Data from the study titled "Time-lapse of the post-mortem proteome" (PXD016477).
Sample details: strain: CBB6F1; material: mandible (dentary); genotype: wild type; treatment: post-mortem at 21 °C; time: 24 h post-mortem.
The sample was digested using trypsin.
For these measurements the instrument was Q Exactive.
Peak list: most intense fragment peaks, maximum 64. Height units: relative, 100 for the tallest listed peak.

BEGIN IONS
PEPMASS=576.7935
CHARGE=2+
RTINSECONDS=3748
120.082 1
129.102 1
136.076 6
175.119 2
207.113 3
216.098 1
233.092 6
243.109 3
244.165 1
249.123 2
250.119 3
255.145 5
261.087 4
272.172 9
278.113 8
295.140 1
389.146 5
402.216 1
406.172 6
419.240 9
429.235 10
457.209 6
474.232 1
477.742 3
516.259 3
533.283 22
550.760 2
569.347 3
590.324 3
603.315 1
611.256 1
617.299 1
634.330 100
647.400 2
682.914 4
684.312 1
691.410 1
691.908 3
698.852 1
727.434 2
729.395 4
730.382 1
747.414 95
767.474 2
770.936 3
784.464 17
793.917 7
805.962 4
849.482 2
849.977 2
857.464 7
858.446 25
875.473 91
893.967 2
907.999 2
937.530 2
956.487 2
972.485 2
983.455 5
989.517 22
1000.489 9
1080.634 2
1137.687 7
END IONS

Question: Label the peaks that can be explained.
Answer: 175.119 -> y1 +R, 272.172 -> y2 +P, 419.240 -> y3 +F, 533.283 -> y4 +N, 634.330 -> y5 +T, 747.414 -> y6 +L, 875.473 -> y7 +Q, 989.517 -> y8 +N, 278.113 -> b2 +YN, 406.172 -> b3 +Q, 255.145 -> y2-NH3, 402.216 -> y3-NH3, 516.259 -> y4-NH3, 617.299 -> y5-NH3, 730.382 -> y6-NH3, 857.464 -> y7-H2O, 858.446 -> y7-NH3, 429.235 -> y7-H2O^2, 972.485 -> y8-NH3, 261.087 -> b2-NH3, 389.146 -> b3-NH3, 250.119 -> a2, 216.098 -> int. TN, 243.109 -> int. NQ, 120.082 -> F immonium, 136.076 -> Y immonium

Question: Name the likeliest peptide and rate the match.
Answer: {"YNQLTNFPR": 0.99}

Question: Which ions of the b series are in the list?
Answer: b2 and b3.

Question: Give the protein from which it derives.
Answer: Keratocan (Kera, O35367), residues 272 to 280.

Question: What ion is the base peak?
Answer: m/z 634.330 = y5; the last 5 residues (TNFPR), charge 1+.